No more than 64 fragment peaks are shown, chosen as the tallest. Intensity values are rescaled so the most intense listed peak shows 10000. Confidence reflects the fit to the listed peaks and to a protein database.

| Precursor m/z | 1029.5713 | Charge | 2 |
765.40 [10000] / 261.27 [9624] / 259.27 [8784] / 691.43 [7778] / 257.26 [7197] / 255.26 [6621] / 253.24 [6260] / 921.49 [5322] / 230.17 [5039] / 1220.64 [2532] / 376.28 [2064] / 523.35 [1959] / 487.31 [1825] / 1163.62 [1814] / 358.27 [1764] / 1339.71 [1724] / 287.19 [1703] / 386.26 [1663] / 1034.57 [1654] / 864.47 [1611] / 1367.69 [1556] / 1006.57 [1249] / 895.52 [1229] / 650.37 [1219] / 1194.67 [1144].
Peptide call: (tmt)-GVTYDVGLEGFPAFK(tmt) (confident, 99%)
Modifications: a TMT 6/10/11-plex tag on the N-terminus and a TMT 6/10/11-plex tag on K15; Mass error: +2.0 ppm; Intensity explained: 55%; Bonds covered: 13 of 14; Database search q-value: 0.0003; Stretches of unproven order: P12-A13
Fragment annotation:
765.40 [10000] = b5 / 261.27 [9624] = ? / 259.27 [8784] = ? / 691.43 [7778] = y4 / 257.26 [7197] = ? / 255.26 [6621] = ? / 253.24 [6260] = ? / 921.49 [5322] = b7 / 230.17 [5039] = tag ion / 1220.64 [2532] = b10 / 376.28 [2064] = y1 / 523.35 [1959] = y2 / 487.31 [1825] = b3 / 1163.62 [1814] = b9 / 358.27 [1764] = a2 / 1339.71 [1724] = ? / 287.19 [1703] = b1 / 386.26 [1663] = b2 / 1034.57 [1654] = b8 / 864.47 [1611] = b6 / 1367.69 [1556] = ? / 1006.57 [1249] = a8 / 895.52 [1229] = y6 / 650.37 [1219] = b4 / 1194.67 [1144] = y9.

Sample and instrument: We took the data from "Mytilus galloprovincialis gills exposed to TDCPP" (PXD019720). Sampled organism(s): Mytilus galloprovincialis. Conditions of this sample: run type: fraction series; material: gills; mixed conditions: control, solvent control (acetone) and TDCPP 10 µg/L at 7 and 28 days; extract: high pH reversed-phase peptide fraction; fraction: fraction 6. Protein cleavage by trypsin. Mass spectrometer used: LTQ Orbitrap Elite.